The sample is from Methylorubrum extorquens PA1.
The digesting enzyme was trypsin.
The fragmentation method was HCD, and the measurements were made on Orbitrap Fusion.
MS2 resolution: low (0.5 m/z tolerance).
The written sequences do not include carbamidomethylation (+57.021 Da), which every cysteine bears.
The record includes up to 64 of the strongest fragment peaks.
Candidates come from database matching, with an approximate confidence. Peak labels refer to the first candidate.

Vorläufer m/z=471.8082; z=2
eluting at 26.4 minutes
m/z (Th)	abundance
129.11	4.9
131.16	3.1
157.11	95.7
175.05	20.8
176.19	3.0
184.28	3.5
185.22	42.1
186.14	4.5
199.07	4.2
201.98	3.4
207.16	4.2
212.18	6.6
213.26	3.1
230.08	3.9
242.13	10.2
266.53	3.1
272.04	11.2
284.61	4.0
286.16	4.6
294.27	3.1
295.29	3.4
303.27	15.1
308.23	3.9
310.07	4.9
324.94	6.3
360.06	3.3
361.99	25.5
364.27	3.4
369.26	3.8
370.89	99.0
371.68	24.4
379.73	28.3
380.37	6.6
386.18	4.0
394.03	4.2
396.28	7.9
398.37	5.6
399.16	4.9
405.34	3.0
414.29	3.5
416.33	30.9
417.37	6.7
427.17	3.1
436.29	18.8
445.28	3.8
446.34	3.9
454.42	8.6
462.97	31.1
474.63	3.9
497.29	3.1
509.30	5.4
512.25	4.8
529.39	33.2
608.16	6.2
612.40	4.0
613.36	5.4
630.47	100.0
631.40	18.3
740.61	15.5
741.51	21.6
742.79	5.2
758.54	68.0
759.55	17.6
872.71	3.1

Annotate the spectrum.
175.05 y1 +R
303.27 y2 +K
416.33 y3 +L
529.39 y4 +I
630.47 y5 +T
758.54 y6 +Q
379.73 y6++
436.29 y7++ +L
185.22 b2 +AL
414.29 b4 +QT
398.37 y3-H2O
741.51 y6-NH3
370.89 y6-H2O++
295.29 b3-H2O
396.28 b4-H2O
509.30 b5-H2O
157.11 a2 or y1-H2O
740.61 a7 or y6-H2O
462.97 parent-H2O++
417.37 y3 isotope
631.40 y5 isotope
759.55 y6 isotope

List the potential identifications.
ALQTILKR, very high